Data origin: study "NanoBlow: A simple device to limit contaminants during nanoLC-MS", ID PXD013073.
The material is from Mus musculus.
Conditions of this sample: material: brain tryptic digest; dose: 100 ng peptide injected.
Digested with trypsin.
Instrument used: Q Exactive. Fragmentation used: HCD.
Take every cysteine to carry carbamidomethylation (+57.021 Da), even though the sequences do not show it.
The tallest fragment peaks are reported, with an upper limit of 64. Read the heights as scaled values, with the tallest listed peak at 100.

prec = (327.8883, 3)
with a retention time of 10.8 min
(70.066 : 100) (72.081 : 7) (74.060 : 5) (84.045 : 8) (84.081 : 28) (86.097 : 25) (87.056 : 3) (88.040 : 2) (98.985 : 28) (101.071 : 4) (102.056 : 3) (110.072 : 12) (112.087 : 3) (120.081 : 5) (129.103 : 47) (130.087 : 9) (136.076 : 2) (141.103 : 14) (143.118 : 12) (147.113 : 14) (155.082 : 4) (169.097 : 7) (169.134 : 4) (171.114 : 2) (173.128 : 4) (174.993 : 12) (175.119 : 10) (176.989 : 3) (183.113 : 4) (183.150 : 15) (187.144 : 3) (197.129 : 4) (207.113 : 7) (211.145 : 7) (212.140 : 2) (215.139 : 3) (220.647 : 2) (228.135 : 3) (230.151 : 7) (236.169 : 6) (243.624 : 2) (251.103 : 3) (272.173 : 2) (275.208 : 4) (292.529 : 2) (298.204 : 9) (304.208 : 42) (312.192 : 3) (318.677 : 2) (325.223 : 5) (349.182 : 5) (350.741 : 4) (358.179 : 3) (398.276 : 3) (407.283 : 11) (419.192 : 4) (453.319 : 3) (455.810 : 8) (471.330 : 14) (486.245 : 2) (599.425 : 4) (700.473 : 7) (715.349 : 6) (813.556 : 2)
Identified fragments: 147.113 y1, 74.060 y1++, 275.208 y2, 471.330 y4, 236.169 y4++, 599.425 y5, 700.473 y6, 350.741 y6++, 813.556 y7, 407.283 y7++, 455.810 y8++, 304.208 y8+++, 169.097 b2, 129.103 y1-H2O, 130.087 y1-NH3, 453.319 y4-H2O, 398.276 y7-H2O++, 141.103 a2, 169.134 internal-PV-CO, 183.150 internal-PL-CO, 187.144 internal-LT-CO, 197.129 internal-PV, 211.145 internal-PL, 212.140 internal-TK-H2O, 215.139 internal-LT, 230.151 internal-TK, 312.192 internal-PLT, 325.223 internal-KPV, 70.066 immonium P, 72.081 immonium V, 84.081 immonium K-NH3, 86.097 immonium L/I
Potential peptides:
#1 APLTKPVKK	very strong
Formula: C46H84N12O11 | Theoretical neutral mass: 980.6383 Da | Error: +4.9 ppm | From protein: Cell cycle exit and neuronal differentiation protein 1 (Cend1, Q9JKC6) | Position in protein: 34-42 | Organism: Mus musculus | Measured neutral mass: 980.643 Da